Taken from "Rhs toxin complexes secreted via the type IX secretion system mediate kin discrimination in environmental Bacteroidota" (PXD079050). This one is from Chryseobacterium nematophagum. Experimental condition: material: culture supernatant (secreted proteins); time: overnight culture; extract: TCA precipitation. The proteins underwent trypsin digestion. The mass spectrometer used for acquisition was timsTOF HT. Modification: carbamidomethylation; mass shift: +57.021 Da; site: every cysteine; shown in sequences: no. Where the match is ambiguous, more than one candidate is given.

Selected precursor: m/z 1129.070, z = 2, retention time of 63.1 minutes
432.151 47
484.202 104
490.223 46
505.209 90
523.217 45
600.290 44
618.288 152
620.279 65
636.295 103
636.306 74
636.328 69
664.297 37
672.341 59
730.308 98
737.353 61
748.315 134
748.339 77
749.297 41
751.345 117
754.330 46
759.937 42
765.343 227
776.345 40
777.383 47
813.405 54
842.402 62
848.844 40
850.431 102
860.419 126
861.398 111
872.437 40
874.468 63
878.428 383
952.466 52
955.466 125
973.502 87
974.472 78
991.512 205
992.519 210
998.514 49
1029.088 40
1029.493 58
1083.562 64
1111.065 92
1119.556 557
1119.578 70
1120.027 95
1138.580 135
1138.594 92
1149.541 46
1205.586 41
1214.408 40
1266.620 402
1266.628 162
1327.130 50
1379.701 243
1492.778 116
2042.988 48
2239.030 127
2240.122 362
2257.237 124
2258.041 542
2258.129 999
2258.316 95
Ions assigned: 636.328 = y5+ | 751.345 = y6+ | 850.431 = y7+ | 1119.556 = y10+ | 1266.620 = y11+ | 1379.701 = y12+ | 1492.778 = y13+ | 523.217 = b5+ | 636.295 = b6+ | 765.343 = b7+ | 878.428 = b8+ | 991.512 = b9+ | 1138.580 = b10+ | 505.209 = b5-H2O+ | 618.288 = b6-H2O+ | 748.315 = b7-NH3+ | 860.419 = b8-H2O+ | 861.398 = b8-NH3+ | 973.502 = b9-H2O+ | 974.472 = b9-NH3+ | 992.519 = b9+ isotope
Candidate peptides:
* TYGSNLEIIFPATVDMNMLK 0.90
Modifications: none; Molecular formula: C101H161N23O31S2; Calculated monoisotopic mass: 2256.1170 Da; Intensity explained: 45%; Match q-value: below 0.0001; Taxon: Chryseobacterium nematophagum; Residues the ladder does not order: T1-N5, P11-T13, M16-K20